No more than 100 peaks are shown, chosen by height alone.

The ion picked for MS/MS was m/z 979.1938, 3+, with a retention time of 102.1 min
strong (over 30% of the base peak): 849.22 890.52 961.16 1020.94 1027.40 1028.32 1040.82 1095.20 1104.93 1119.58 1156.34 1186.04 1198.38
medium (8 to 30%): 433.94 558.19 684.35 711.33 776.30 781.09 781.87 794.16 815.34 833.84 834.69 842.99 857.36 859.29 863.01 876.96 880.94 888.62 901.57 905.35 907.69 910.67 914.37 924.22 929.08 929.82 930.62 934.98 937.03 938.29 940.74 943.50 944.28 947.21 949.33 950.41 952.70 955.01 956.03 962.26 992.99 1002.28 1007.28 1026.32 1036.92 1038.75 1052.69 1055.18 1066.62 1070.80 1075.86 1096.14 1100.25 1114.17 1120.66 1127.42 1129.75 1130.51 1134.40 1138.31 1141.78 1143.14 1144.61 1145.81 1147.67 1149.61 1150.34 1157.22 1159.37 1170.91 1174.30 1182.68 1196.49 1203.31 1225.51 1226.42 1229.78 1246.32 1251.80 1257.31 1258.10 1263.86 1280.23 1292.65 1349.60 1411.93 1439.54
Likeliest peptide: FAPAEQVQGVVVTLLNLEPAPGFTANPR (strong, 90%)
Calculated mass: 2934.5603 Da | Share of listed intensity explained: 15% | Backbone bonds with an ion: 7 of 27 | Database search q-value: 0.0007 | Measured neutral mass: 2934.560 Da | Stretches of unproven order: F1-V11, T13-L14, L15-N16, E18-A20, P21-F23, T24-R28
Interpreted peaks: 558.19 is y5, 833.84 is b16^2+, 859.29 is y8, 890.52 is b17^2+, 905.35 is y17^2+, 955.01 is y18^2+ or b18^2+, 1027.40 is y10 or b10, 1156.34 is y11, 1157.22 is y11 isotope, 1225.51 is b12, 1439.54 is b14

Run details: Proteolysis was carried out with trypsin. The fragmentation method was CID. Fragment tolerance: 0.5 m/z.